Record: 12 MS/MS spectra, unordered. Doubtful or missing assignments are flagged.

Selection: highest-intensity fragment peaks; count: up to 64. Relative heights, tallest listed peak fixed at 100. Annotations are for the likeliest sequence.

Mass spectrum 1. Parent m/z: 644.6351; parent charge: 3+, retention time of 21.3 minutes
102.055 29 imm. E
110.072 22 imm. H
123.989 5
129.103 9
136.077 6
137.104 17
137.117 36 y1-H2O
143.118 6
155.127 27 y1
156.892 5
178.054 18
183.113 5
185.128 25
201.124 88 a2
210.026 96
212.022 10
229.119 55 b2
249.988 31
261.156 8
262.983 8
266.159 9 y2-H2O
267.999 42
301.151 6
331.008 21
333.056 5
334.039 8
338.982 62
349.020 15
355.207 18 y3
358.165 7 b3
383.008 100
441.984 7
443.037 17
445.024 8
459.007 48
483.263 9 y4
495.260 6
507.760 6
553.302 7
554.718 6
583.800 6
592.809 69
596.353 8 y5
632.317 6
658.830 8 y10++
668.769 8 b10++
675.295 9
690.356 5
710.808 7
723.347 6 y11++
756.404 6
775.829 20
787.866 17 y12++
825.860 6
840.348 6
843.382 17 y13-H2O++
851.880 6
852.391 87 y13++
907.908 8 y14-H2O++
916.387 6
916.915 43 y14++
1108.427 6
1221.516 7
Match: VEEEEER[Label:13C(6)15N(4)]C[Carbamidomethyl]QHLQAEK[Label:13C(6)15N(2)]
ID confidence: 99%
Other possibilities: none
Error: +1.3 ppm; Cleavages seen: 9 of 14; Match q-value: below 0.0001

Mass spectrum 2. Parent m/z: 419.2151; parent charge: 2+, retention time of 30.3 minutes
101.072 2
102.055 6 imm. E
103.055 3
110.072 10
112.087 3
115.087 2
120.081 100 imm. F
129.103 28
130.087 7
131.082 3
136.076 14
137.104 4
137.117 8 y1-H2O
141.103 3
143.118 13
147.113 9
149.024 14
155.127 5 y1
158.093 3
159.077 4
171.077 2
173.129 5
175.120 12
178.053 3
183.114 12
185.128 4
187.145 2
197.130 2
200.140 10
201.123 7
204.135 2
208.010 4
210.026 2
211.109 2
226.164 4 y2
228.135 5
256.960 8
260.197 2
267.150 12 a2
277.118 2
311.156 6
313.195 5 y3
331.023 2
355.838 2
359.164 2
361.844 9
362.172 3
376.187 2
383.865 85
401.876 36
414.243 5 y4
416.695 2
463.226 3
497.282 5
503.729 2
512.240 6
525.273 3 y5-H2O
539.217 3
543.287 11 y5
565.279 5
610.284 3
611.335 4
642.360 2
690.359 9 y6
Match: FFETSAK[Label:13C(6)15N(2)]
ID confidence: 90%
Other possibilities: none
Error: -0.4 ppm; Cleavages seen: 6 of 6; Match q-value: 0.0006

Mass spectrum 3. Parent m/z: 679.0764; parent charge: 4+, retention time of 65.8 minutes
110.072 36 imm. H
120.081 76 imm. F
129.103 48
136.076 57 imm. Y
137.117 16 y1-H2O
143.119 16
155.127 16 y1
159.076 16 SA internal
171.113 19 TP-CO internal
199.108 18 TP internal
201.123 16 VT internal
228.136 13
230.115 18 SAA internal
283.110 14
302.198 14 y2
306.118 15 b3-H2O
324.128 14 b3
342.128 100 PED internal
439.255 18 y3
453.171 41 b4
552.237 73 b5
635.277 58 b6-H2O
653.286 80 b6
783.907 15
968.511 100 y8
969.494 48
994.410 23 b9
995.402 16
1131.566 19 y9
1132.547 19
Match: HGEEVTPEDVLSAAM[Oxidation]YPDVFAHFK[Label:13C(6)15N(2)]
ID confidence: 90%
Other possibilities: none
Error: +5.3 ppm; Cleavages seen: 10 of 23; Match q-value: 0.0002

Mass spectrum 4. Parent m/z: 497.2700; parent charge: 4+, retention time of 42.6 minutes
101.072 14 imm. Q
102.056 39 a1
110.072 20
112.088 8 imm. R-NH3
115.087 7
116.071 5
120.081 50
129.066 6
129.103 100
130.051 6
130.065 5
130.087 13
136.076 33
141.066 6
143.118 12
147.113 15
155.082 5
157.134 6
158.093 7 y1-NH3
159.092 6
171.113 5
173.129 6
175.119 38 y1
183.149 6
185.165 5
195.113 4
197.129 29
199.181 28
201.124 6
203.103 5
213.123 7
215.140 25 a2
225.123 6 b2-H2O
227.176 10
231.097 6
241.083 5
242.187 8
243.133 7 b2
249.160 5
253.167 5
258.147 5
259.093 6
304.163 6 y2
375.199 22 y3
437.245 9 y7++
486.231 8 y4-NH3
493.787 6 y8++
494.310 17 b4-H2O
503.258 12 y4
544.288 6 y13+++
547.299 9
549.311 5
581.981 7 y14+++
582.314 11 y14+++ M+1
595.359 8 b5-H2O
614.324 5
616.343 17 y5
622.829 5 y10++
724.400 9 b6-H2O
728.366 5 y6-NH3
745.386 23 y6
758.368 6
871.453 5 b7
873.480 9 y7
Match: ELLRTQ[Deamidated]EELKELQAER
ID confidence: 95%
Other possibilities: none
Error: +4.0 ppm; Cleavages seen: 12 of 15; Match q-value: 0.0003

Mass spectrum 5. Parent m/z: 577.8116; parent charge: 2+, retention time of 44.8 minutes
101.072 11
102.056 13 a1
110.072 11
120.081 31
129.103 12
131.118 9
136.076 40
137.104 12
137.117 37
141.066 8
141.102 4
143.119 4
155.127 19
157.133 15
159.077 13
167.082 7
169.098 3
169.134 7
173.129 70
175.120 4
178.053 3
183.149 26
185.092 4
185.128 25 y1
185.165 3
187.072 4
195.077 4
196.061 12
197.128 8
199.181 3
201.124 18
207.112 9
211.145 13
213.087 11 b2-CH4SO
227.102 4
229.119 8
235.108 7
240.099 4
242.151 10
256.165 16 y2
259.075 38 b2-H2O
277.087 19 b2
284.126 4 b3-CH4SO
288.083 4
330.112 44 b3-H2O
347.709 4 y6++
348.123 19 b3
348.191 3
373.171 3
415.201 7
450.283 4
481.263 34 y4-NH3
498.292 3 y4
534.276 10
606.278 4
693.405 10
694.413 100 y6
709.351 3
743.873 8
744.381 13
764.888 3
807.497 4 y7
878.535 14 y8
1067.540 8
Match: EM[Oxidation]AIPVLEAR[Label:13C(6)15N(4)]
ID confidence: 99%
Other possibilities: none
Error: +4.0 ppm; Cleavages seen: 6 of 9; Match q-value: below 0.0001

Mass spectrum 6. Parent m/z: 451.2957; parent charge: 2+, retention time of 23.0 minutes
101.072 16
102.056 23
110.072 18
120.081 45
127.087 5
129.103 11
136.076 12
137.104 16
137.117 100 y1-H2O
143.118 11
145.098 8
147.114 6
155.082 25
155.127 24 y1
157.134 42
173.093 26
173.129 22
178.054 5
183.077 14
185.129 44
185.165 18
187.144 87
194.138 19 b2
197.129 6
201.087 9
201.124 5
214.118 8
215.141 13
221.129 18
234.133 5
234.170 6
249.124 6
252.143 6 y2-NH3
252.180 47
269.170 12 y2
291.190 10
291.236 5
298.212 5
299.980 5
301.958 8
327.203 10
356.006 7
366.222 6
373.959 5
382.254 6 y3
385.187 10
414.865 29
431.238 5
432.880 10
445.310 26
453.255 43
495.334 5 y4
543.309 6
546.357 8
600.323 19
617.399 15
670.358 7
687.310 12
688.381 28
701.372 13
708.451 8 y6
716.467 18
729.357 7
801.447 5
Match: GK[Label:13C(6)15N(2)]NVLINK[Label:13C(6)15N(2)]
ID confidence: 75%
Other possibilities: something else, 25%

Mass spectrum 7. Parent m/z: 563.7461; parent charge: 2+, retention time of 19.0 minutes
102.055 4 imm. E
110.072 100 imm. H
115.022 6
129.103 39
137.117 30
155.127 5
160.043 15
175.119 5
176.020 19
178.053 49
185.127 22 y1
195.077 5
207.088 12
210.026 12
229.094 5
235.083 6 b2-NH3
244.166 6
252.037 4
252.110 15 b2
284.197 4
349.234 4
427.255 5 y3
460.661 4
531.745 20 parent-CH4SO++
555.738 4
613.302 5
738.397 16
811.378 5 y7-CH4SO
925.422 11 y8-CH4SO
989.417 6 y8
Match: HNDM[Oxidation]ADLER[Label:13C(6)15N(4)]
ID confidence: 99%
Other possibilities: none
Error: +2.5 ppm; Cleavages seen: 4 of 8; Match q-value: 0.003

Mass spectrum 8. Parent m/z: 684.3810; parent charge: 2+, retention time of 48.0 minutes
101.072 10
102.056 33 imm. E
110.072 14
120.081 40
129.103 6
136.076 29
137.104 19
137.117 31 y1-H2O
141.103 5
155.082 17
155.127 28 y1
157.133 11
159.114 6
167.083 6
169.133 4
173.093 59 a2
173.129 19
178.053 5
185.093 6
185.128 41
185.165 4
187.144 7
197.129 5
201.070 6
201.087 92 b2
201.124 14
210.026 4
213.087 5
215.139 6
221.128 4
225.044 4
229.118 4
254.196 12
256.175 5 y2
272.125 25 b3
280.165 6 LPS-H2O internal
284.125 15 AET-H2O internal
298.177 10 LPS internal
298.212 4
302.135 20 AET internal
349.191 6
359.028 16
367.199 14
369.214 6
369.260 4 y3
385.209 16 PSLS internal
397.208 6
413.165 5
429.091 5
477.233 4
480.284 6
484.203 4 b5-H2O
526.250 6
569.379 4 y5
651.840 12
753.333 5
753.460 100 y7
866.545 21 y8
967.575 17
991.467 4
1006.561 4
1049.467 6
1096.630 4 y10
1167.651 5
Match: AEAETLPSLSITK[Label:13C(6)15N(2)]
ID confidence: 99%
Other possibilities: none
Error: +2.9 ppm; Cleavages seen: 8 of 12; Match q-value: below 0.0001

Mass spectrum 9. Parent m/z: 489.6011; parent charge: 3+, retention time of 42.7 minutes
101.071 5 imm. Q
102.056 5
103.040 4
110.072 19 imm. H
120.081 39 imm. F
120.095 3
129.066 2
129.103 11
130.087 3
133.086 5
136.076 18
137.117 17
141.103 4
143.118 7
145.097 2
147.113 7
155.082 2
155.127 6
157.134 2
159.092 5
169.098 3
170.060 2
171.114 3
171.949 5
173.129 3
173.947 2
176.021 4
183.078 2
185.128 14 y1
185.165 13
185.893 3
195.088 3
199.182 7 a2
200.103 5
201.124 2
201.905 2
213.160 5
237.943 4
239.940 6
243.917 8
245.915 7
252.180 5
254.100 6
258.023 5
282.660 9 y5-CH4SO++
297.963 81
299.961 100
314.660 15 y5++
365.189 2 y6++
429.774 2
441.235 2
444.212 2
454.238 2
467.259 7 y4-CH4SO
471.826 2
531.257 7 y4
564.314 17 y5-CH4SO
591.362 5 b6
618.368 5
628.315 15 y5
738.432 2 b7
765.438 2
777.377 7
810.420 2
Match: ILHGLGFTPAM[Oxidation]QR[Label:13C(6)15N(4)]
ID confidence: 40%
Other possibilities: something else, 60%

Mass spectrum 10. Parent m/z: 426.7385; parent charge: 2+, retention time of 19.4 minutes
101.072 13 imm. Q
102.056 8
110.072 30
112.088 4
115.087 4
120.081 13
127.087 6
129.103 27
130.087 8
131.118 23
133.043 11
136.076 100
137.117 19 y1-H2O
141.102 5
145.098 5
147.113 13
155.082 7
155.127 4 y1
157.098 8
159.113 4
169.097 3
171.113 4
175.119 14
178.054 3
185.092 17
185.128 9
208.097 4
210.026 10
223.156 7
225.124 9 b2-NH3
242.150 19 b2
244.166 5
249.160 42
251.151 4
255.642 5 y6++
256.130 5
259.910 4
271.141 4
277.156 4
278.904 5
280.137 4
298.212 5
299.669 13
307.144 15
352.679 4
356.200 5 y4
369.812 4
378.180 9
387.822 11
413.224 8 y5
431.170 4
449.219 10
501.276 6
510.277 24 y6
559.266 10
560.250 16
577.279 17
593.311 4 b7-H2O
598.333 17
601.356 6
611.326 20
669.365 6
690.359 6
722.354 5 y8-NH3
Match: LQTPGGGSK[Label:13C(6)15N(2)]
ID confidence: 90%
Other possibilities: none
Error: +3.8 ppm; Cleavages seen: 5 of 8; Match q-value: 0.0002

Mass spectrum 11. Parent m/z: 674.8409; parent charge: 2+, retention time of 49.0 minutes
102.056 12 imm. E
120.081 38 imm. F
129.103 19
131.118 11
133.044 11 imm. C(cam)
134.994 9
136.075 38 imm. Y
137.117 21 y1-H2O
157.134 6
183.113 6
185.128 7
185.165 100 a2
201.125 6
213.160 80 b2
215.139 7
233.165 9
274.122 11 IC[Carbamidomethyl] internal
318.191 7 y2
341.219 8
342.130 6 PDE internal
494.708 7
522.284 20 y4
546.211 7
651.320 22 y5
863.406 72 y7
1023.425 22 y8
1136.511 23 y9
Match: LVIC[Carbamidomethyl]PDEGFYK[Label:13C(6)15N(2)]
ID confidence: 99%
Other possibilities: none
Error: +3.6 ppm; Cleavages seen: 6 of 10; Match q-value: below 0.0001

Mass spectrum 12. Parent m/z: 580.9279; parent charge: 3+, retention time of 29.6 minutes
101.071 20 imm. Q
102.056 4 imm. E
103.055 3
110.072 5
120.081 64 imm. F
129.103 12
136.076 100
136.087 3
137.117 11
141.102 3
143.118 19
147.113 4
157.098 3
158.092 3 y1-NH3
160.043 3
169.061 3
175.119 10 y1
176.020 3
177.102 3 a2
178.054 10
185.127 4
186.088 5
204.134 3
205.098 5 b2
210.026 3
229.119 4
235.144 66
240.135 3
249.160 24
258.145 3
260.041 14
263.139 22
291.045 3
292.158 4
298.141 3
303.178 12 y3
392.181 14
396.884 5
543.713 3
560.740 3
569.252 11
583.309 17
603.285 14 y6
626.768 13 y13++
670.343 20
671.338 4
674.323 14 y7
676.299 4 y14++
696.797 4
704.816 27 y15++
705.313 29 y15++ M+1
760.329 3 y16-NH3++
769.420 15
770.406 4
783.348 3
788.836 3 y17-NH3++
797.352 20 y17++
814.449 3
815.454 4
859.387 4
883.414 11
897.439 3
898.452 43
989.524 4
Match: FGQGVDNAAGQAGNEAGR with a sodium ion in place of a proton (+21.982 Da); the site is not settled
ID confidence: 90%
Other possibilities: none

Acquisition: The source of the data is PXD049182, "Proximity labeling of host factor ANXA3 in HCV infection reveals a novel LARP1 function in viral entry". SILAC-labeled Huh7.5 cells, biotin labeling, streptavidin pull-down of mixed light/heavy lysates, SDS-PAGE and in-gel trypsin digestion; nanoAcquity C18 60 min gradient, Q Exactive DDA top15 HCD. Conditions of this sample: organism: Homo sapiens; hepatitis C virus; strain: Huh7.5; material: cell lysate streptavidin pull-down; extract: biotinylated proteins, streptavidin enrichment, in-gel trypsin digest. Enzyme: trypsin. Spectra from Q Exactive, fragmentation method HCD.